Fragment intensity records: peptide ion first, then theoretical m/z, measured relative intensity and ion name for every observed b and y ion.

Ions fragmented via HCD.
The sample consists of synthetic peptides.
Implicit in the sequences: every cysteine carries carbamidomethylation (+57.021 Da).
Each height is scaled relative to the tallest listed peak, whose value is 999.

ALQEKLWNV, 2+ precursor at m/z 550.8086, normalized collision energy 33
118.086 488 y1
185.128 999 b2
232.129 683 y2
313.187 340 b3
418.208 202 y3
442.230 217 b4
570.325 150 b5
659.388 545 y5
683.409 679 b6
788.430 650 y6
869.488 353 b7
916.489 480 y7

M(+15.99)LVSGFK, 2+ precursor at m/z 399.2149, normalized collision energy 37
147.113 884 y1
261.127 144 b2
294.181 427 y2
351.203 464 y3
360.195 95 b3
438.235 999 y4
537.303 437 y5
650.387 89 y6

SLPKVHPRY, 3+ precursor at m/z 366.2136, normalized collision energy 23
182.081 1 y1
201.123 71 b2
218.121 10 y3++
286.651 3 y4++
331.703 7 b6++
336.185 7 y5++
400.232 31 y6++
435.235 53 y3
448.759 999 y7++
505.301 8 y8++
572.294 51 y4
662.398 3 b6
671.362 75 y5
799.457 9 y6

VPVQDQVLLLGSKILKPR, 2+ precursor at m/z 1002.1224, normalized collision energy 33
175.119 284 y1
197.128 310 b2
272.172 487 y2
400.267 191 y3
539.282 180 b5
667.341 358 b6
732.985 182 y13++
766.409 334 b7
841.562 137 y7
854.528 180 y15++
879.493 228 b8
898.583 999 y8
904.062 143 y16++
952.588 659 y17++
1011.667 783 y9
1124.751 714 y10
1237.835 935 y11
1336.904 354 y12
1464.962 361 y13
1579.989 284 y14
1708.048 204 y15
1807.116 147 y16

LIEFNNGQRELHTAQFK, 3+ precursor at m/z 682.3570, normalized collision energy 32
147.113 44 y1
227.175 236 b2
294.181 76 y2
356.218 52 b3
366.195 11 y6++
422.240 36 y3
493.277 64 y4
594.325 75 y5
601.302 46 b10++
657.844 38 b11++
657.849 38 y11++
714.871 52 y12++
731.372 70 b6
731.383 70 y6
771.892 144 y13++
844.468 14 y7
845.426 337 y14++
876.445 45 b15++
909.948 999 y15++
949.979 10 b16++
966.490 151 y16++

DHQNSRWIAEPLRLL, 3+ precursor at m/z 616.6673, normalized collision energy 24
132.102 403 y1
245.186 119 y2
253.093 629 b2
306.216 97 y5++
381.152 137 b3
462.707 197 b7++
519.249 401 b8++
554.768 288 b9++
611.424 382 y5
619.289 392 b10++
734.425 552 y12++
740.466 145 y6
798.454 999 y13++
811.504 405 y7

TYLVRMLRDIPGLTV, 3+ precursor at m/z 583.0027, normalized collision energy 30
118.086 212 y1
219.134 268 y2
574.816 173 b9++
631.358 55 b10++
708.395 442 b12++
741.945 77 y13++
764.937 999 b13++
815.461 419 b14++

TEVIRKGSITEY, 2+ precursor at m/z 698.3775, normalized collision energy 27
182.081 167 y1
231.098 999 b2
311.124 58 y2
330.166 240 b3
412.171 157 y3
436.253 39 b8++
443.250 45 b4
492.795 122 b9++
533.798 40 y9++
543.319 160 b10++
583.332 341 y10++
599.351 226 b5
607.841 601 b11++
647.854 67 y11++
727.446 121 b6
784.468 97 b7
797.404 66 y7
871.500 128 b8
953.505 176 y8
984.584 606 b9
1066.589 196 y9
1085.631 157 b10
1165.658 207 y10
1214.674 84 b11

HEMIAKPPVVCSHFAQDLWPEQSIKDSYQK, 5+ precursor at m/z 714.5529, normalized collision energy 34
147.113 275 y1
267.109 999 b2
275.171 116 y2
384.698 41 y6++
398.149 628 b3
404.213 592 b7++
438.235 59 y3
441.240 23 y7++
452.739 43 b8++
484.756 51 y8++
496.248 131 b13+++
502.273 83 b9++
511.233 650 b4
525.267 250 y4
545.271 78 b14+++
548.785 93 y9++
551.807 67 b10++
568.950 78 b15+++
582.270 712 b5
611.636 85 b16+++
613.307 68 y10++
640.294 293 y5
649.978 765 b17+++
661.833 734 y11++
675.339 73 b12++
687.673 104 b18+++
710.365 354 b6
743.868 139 b13++
754.873 164 y12++
768.389 320 y6
811.415 53 y13++
817.403 46 b14++
868.928 47 y14++
881.473 124 y7
921.446 58 y23+++
934.456 41 b24+++
968.505 277 y8
974.464 137 b17++
1031.006 96 b18++
1096.563 123 y9
1124.046 36 b19++
1225.606 96 y10
1322.659 550 y11
1508.738 42 y12

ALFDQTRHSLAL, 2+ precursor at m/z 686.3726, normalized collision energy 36
132.102 548 y1
185.128 876 b2
203.139 352 y2
399.235 117 y7++
485.249 325 b8++
528.765 771 b9++
585.307 173 b10++
594.312 154 y10++
620.825 278 b11++
696.415 244 y6
797.463 542 y7
832.431 473 b7
925.521 561 y8
969.490 152 b8
1040.548 856 y9
1056.522 178 b9
1169.606 123 b10
1187.617 999 y10

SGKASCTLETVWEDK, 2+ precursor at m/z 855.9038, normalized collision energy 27
147.113 235 y1
262.140 585 y2
273.156 375 b3
344.193 761 b4
391.182 335 y3
431.225 344 b5
577.262 999 y4
591.255 228 b6
676.330 237 y5
692.303 199 b7
777.378 518 y6
782.851 112 b14++
783.877 604 y13++
805.387 244 b8
812.388 148 y14++
906.420 409 y7
934.430 247 b9
1019.504 267 y8
1035.478 144 b10
1120.552 454 y9
1134.546 409 b11
1280.583 535 y10
1320.625 170 b12
1367.615 896 y11
1438.652 733 y12
1449.668 198 b13
1564.695 112 b14